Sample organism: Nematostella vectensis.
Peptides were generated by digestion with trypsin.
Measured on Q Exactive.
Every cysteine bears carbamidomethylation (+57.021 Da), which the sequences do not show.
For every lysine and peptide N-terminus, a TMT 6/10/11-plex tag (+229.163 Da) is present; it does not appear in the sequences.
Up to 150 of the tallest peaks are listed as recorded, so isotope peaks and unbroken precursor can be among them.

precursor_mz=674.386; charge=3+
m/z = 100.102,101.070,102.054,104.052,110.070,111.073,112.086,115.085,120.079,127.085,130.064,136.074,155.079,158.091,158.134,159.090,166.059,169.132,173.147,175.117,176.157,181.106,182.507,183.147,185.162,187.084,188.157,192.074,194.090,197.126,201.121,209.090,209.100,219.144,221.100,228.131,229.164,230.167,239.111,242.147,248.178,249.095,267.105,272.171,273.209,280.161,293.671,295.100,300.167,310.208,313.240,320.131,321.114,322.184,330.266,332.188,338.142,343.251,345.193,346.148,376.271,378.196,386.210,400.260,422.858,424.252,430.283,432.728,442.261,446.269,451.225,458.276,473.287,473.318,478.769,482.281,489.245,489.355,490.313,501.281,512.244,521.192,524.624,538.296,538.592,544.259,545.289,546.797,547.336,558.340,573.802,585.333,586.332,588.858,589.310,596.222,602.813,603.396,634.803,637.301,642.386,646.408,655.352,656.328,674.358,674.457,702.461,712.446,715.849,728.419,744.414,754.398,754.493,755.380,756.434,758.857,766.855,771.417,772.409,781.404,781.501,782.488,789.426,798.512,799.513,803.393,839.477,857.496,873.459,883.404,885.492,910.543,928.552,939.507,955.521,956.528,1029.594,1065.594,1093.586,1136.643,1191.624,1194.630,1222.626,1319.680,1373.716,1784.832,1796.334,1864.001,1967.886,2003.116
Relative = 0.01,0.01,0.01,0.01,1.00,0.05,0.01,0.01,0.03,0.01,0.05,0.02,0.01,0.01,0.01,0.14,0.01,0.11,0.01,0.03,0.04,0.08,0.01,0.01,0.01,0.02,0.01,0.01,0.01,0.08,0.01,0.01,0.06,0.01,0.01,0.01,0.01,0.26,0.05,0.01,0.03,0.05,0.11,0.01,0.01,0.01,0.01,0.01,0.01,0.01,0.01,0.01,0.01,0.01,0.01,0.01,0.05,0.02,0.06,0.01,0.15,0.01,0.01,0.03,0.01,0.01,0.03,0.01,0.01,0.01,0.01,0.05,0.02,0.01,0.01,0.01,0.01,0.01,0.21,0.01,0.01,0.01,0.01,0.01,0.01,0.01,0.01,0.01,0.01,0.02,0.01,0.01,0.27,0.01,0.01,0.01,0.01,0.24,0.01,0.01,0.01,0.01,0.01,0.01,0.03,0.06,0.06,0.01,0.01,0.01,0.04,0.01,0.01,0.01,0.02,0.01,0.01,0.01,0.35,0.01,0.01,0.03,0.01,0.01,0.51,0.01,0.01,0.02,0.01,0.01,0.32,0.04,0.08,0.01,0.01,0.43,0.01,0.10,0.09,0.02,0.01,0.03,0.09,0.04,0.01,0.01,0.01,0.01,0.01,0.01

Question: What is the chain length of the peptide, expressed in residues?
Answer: 13 amino acid residues.

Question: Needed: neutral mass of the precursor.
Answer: 2020.136 Da, the result of (m/z minus 1.00728) times 3.

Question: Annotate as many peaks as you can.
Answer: 376.271 y1 +K | 490.313 y2 +N | 603.396 y3 +L | 702.461 y4 +V | 799.513 y5 +P | 400.260 y5²⁺ | 928.552 y6 +E | 1136.643 y8 +AH | 345.193 b1 +D | 458.276 b2 +I | 586.332 b3 +Q | 772.409 b4 +W | 885.492 b5 +L | 956.528 b6 +A | 1093.586 b7 +H | 1222.626 b8 +E | 1319.680 b9 +P | 473.287 y2-NH3 | 782.488 y5-NH3 | 910.543 y6-H2O | 754.398 b4-H2O | 755.380 b4-NH3 | 939.507 b6-NH3 | 538.296 b7-H2O²⁺ | 602.813 b8-H2O²⁺ | 430.283 a2 | 558.340 a3 | 744.414 a4 | 857.496 a5 | 1065.594 a7 | 1194.630 a8 | 169.132 internal PV-CO | 181.106 internal AH-CO | 197.126 internal PV | 209.100 internal AH | 228.131 internal LN | 239.111 internal HE-CO | 242.147 internal IQ | 249.095 internal HE-H2O | 267.105 internal HE | 272.171 internal WL-CO | 300.167 internal WL | 310.208 internal PVL | 320.131 internal AHE-H2O | 322.184 internal LAH | 338.142 internal AHE | 424.252 internal PVLN | 451.225 internal LAHE | 101.070 immonium Q | 102.054 immonium E | 110.070 immonium H | 159.090 immonium W | 230.167 whole tag | 111.073 immonium H isotope

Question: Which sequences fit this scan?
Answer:
1. DIQWLAHEPVLNK (confidence 99%)

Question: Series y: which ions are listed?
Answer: y1, y2, y3, y4, y5, y6 and y8.